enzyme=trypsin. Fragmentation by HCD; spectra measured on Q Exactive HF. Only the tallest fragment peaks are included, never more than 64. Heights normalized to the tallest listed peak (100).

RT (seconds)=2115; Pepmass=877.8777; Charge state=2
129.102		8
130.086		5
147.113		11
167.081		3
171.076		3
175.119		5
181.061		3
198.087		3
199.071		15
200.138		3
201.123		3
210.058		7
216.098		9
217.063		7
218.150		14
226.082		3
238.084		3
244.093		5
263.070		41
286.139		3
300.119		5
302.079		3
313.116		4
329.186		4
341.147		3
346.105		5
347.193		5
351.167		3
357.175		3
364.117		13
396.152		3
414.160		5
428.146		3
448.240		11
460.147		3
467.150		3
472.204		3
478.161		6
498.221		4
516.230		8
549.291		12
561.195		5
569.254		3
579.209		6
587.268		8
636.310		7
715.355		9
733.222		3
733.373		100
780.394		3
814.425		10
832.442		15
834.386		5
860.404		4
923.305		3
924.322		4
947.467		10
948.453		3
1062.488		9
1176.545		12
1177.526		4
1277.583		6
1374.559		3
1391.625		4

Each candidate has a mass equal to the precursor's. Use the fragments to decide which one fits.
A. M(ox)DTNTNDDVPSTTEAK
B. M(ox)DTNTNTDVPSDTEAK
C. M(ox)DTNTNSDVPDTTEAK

Chosen: A (M(ox)DTNTNDDVPSTTEAK). How many b and y ions does each candidate match? 17 for A, 12 for B and 13 for C.

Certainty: 99%
Ion assignments: 147.113 [y1], 218.150 [y2], 347.193 [y3], 448.240 [y4], 549.291 [y5], 733.373 [y7], 832.442 [y8], 947.467 [y9], 1062.488 [y10], 1176.545 [y11], 1277.583 [y12], 1391.625 [y13], 263.070 [b2], 364.117 [b3], 478.161 [b4], 579.209 [b5], 923.305 [b8], 129.102 [y1-H2O], 130.086 [y1-NH3], 200.138 [y2-H2O], 201.123 [y2-NH3], 329.186 [y3-H2O], 715.355 [y7-H2O], 814.425 [y8-H2O], 199.071 [b2-CH4SO], 300.119 [b3-CH4SO], 346.105 [b3-H2O], 414.160 [b4-CH4SO], 460.147 [b4-H2O], 561.195 [b5-H2O], 198.087 [int TN-H2O], 216.098 [int TN], 286.139 [int PST], 516.230 [int PSTTE], 587.268 [int PSTTEA]